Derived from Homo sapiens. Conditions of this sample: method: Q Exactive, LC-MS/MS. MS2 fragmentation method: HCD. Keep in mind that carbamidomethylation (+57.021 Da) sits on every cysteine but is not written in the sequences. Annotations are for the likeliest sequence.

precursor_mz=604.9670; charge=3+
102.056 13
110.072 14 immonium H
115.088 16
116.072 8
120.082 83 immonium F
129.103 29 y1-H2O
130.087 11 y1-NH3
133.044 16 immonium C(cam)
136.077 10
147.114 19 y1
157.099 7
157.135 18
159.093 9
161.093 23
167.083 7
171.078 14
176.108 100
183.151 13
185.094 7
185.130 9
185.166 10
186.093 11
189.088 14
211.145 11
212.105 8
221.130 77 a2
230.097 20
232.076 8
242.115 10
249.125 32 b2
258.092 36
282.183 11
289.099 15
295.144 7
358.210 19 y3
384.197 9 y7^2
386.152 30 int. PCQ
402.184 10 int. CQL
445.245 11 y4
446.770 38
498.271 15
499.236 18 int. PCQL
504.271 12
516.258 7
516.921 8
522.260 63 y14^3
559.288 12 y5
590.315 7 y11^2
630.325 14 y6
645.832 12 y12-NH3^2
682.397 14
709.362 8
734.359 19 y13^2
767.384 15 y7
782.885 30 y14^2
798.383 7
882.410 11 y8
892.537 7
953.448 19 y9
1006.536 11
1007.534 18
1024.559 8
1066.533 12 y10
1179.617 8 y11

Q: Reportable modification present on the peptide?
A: No modification to report.

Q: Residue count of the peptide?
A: 16 residues.

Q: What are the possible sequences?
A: FTPCQLLADHANSPNK
Chance of being right: 99%